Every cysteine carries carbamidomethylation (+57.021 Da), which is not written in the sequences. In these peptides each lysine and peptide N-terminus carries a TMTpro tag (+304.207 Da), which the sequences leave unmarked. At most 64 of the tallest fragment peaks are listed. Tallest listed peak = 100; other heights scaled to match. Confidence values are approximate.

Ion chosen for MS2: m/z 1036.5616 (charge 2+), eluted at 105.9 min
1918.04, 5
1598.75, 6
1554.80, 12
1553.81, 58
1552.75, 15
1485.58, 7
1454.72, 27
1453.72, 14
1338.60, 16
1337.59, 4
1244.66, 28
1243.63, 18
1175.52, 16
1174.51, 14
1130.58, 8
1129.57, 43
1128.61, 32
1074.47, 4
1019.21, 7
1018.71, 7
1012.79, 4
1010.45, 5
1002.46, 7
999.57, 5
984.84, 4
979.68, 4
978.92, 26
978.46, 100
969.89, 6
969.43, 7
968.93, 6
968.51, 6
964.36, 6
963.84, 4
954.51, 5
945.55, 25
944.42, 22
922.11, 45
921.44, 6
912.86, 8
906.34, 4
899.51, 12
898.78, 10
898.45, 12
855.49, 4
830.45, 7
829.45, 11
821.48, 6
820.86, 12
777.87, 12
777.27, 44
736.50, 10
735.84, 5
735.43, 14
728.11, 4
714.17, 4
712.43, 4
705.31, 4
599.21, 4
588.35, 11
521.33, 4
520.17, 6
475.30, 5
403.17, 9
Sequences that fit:
- GILFYTEDPIVSSDIV (confidence 99%)
PTMs: only the fixed ones | Precursor mass error: +1.8 ppm | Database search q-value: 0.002 | Organism: Streptomyces formicae | Neutral mass: 2071.109 Da | Peptide ends: one end was not made by the enzyme | Order taken from the database: G1-I2, P9-I10, S12-V16
Ions assigned:
b2	475.30
y5	520.17
b3	588.35
b4	735.43
y8	829.45
y8 13C	830.45
b5	898.45
y9	944.42
b6	999.57
b7	1128.61
y11	1174.51
b8	1243.63
y12	1337.59
b10	1453.72
b11	1552.75

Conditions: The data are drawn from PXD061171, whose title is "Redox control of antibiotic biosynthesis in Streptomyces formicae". Biological source: Streptomyces formicae. Sample details: material: whole-cell biomass; medium: SFM agar; time: 5 days growth. Digested with trypsin. Instrument: Orbitrap Eclipse; fragmentation: CID. Expect fragment mass errors of up to 0.5 m/z.